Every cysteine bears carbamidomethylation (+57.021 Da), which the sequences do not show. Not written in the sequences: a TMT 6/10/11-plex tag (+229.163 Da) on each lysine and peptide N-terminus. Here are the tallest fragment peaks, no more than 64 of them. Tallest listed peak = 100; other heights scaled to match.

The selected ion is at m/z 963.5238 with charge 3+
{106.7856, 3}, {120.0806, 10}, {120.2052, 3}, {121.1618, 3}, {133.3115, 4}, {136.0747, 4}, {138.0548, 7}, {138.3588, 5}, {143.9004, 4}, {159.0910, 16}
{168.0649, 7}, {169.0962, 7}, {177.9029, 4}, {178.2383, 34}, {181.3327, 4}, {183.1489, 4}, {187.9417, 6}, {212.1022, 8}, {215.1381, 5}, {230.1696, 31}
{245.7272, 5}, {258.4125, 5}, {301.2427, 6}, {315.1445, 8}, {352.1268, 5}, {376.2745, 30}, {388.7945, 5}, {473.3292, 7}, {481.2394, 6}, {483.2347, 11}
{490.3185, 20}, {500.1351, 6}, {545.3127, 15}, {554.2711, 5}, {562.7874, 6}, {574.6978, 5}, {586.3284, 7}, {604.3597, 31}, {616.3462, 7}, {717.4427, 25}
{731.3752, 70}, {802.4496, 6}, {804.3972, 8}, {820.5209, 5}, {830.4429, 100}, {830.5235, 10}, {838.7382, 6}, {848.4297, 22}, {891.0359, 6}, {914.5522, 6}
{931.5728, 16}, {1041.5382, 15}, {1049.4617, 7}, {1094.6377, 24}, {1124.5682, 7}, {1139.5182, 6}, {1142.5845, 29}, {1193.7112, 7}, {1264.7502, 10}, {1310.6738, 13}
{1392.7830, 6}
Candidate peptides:
- VTDADVPNTPAWQAVYTILNNK, probability 0.99
PTMs: only the fixed ones
Molecular formula: C125[13C]8H208N30[15N]2O39
Monoisotopic mass: 2887.5486 Da
Backbone bonds with an ion: 16 of 21
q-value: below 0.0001
Protein: Cadherin-1 (CDH1, A0ABI7W4I5)
Location: 375-396
Species: Felis catus
Precursor neutral mass: 2887.550 Da
Order not fixed by the main ion series: V1-D3, P7-N8, P10-A11, W12-Q13
Ions assigned:
830.4429  b6
731.3752  b5
604.3597  y3
230.1696  tag ion
376.2745  y1
1142.5845  b9
717.4427  y4
1094.6377  y7
490.3185  y2
159.0910  imm. W
931.5728  y6
545.3127  b3
1041.5382  b8
1310.6738  b11
483.2347  internal PAWQ
1264.7502  y9
830.5235  y5
212.1022  internal PN
315.1445  internal WQ
1124.5682  b9-H2O
169.0962  internal PA
616.3462  b4
1193.7112  y8
481.2394  internal PNTPA
301.2427  a1
914.5522  y6-NH3
802.4496  a6
554.2711  internal PAWQA
215.1381  internal TI
136.0747  imm. Y

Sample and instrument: In terms of species, the sample is from Felis catus. Sample details: material: kidney cortex. The enzyme used for digestion was trypsin. Data acquired on Orbitrap Fusion Lumos.